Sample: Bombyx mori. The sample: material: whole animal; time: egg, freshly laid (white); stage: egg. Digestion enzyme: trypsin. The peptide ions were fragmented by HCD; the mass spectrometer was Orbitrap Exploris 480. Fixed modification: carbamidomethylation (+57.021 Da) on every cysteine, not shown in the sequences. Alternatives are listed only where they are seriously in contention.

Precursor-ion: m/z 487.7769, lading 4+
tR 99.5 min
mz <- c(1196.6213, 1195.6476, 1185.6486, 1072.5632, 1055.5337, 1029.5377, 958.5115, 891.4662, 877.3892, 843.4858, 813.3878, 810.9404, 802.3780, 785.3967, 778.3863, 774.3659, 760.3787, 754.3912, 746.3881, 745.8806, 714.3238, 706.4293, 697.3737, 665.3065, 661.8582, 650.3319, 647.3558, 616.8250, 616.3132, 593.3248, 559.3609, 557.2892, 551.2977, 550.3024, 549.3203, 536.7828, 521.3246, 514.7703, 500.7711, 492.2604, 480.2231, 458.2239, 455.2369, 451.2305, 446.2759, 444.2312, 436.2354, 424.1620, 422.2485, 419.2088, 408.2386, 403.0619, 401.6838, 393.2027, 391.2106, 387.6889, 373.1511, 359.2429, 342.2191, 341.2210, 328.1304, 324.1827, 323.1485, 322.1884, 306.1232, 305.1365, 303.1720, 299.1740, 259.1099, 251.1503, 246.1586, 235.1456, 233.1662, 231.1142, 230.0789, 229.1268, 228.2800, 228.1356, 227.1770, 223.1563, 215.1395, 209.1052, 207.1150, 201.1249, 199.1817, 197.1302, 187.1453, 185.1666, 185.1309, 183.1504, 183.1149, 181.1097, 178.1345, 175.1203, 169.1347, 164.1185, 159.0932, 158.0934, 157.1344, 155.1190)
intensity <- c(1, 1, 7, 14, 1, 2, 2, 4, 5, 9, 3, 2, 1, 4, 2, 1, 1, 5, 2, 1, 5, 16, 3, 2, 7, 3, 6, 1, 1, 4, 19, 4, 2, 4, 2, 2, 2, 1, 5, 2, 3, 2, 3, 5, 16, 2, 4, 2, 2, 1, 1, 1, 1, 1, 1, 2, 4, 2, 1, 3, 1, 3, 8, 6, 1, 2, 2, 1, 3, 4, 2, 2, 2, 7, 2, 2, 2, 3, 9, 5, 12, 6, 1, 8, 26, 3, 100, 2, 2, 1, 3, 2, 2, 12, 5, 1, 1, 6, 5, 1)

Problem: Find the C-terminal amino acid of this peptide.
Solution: R (arginine).

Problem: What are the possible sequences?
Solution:
1. TILLNAHINDHFLSLAR, probability 0.99

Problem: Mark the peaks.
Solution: 175.1203: y1 +R, 246.1586: y2 +A, 359.2429: y3 +L, 446.2759: y4 +S, 559.3609: y5 +L, 706.4293: y6 +F, 843.4858: y7 +H, 422.2485: y7++, 958.5115: y8 +D, 1072.5632: y9 +N, 536.7828: y9++, 1185.6486: y10 +I, 593.3248: y10++, 661.8582: y11++ +H, 697.3737: y12++ +A, 754.3912: y13++ +N, 810.9404: y14++ +L, 215.1395: b2 +TI, 158.0934: y1-NH3, 342.2191: y3-NH3, 1055.5337: y9-NH3, 745.8806: y13-NH3++, 197.1302: b2-H2O, 187.1453: a2, 157.1344: LA-CO internal, 181.1097: AH-CO internal, 183.1149: LS-H2O internal, 185.1309: LA internal, 199.1817: IL-CO internal, 201.1249: LS internal, 209.1052: AH internal, 223.1563: HI-CO internal, 227.1770: IL internal, 228.1356: LN internal, 230.0789: ND internal, 251.1503: HI internal, 299.1740: LNA internal, 322.1884: AHI internal, 323.1485: NAH internal, 341.2210: LLN internal, 436.2354: LNAH internal, 480.2231: HIND internal, 746.3881: y13-NH3++ iso1

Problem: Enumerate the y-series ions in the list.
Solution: y1, y2, y3, y4, y5, y6, y7, y8, y9, y10, y11, y12, y13 and y14.

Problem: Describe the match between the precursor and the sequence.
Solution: theoretical_mz=487.7745; error=+4.9 ppm.

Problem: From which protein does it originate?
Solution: 26S proteasome non-ATPase regulatory subunit 2 (A0A8R1WNQ0), residues 294 to 310; it is shared, with other genes numbering 1.